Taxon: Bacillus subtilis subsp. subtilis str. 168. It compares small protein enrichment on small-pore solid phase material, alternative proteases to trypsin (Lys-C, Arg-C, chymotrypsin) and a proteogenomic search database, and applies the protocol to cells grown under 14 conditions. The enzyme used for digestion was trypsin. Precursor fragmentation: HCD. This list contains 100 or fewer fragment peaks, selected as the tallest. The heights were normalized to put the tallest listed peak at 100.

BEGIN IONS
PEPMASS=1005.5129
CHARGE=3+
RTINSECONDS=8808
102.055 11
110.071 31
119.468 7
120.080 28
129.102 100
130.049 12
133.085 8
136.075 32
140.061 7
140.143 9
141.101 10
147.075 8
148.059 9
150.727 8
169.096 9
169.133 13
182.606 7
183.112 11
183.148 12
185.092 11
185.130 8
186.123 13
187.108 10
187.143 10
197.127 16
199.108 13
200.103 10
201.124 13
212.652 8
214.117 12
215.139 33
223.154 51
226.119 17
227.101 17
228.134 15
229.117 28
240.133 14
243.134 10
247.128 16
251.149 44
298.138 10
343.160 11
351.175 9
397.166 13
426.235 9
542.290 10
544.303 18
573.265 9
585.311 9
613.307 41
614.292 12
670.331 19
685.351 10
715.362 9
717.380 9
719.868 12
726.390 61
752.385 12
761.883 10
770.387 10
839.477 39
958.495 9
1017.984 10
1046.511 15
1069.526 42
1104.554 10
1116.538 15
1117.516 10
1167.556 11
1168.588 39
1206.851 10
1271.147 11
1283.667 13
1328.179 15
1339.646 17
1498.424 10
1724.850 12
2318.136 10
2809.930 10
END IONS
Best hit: HIYAQIIDDVNGVTLASASTLDKDLNVE
Conf.: 0.99
PTMs: none | Calculated monoisotopic mass: 3013.5244 Da | Precursor error: -2.5 ppm | Bond coverage: 14 of 27 | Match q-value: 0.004 | Protein: Large ribosomal subunit protein uL18 (rplR, P46899) | Protein's organism: Bacillus subtilis | Observed mass: 3013.517 Da | Order taken from the database: H1-I2, Y3-A4, N11-G12, L15-D22, K23-D24, L25-N26
What each peak is:
mz,ion
148.059,y1
247.128,y2
717.380,y6
251.149,b2
243.134,b4^2
613.307,b5
726.390,b6
839.477,b7
1069.526,b9
1168.588,b10
1339.646,b12
670.331,b12^2
719.868,b13^2
770.387,b14^2
1271.147,b24^2
130.049,y1-H2O
229.117,y2-H2O
343.160,y3-H2O
1116.538,y10-NH3
761.883,b14-NH3^2
223.154,a2
585.311,a5
183.112,int(VT-H2O)
185.130,int(LA)
186.123,int(VN-CO)
187.143,int(TL-CO)
197.127,int(TL-H2O)
200.103,int(AQ)
201.124,int(VT)
214.117,int(VN)
215.139,int(TL)
228.134,int(LN)
102.055,imm. E
110.071,imm. H
136.075,imm. Y